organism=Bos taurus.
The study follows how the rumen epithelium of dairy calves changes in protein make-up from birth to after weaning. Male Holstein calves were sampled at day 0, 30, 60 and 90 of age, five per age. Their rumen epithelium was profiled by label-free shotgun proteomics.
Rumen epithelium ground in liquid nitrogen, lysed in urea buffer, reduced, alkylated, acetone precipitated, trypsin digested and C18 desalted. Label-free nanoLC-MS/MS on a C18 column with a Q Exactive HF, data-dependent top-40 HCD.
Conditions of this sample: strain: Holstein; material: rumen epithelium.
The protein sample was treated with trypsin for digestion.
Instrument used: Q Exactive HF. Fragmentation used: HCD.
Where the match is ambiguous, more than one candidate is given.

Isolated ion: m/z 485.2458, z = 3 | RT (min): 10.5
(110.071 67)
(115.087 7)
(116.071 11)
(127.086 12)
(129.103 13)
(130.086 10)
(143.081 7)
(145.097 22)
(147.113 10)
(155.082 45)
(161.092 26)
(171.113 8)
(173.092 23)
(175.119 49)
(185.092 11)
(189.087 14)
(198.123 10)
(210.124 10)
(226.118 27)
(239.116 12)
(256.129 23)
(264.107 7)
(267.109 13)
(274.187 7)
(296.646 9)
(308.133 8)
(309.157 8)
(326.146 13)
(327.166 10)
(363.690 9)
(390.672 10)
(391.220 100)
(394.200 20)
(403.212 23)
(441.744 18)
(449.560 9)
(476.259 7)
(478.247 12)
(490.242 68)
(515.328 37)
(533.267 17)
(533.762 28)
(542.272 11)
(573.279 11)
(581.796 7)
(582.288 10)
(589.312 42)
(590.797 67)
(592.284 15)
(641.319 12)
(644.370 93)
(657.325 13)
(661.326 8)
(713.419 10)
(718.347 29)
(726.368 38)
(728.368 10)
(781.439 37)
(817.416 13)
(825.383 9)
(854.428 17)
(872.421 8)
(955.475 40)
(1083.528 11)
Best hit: ATTPQTQHVSPMR
Est. probability: 99%
Modifications: none; Formula: C60H100N20O20S; Share of listed intensity explained: 54%; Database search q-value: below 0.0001; Observed mass: 1452.716 Da
Fragment ions: y1+ 175.12; y3+ 403.21; y4+ 490.24; y5+ 589.31; y6+ 726.37; y6++ 363.69; y7+ 854.43; y8+ 955.48; y8++ 478.25; y9+ 1083.53; y9++ 542.27; y10++ 590.80; y10+++ 394.20; y11++ 641.32; b2+ 173.09; y9-H2O++ 533.27; y9-NH3++ 533.76; y10-H2O++ 581.80; b2-H2O+ 155.08; b3-H2O+ 256.13; b6-H2O+ 582.29; a2+ 145.10; int SP 185.09; int PQ-CO 198.12; int PQ 226.12; int TPQ-H2O 309.16; int TPQ 327.17; int PQTQH 592.28; H immonium 110.07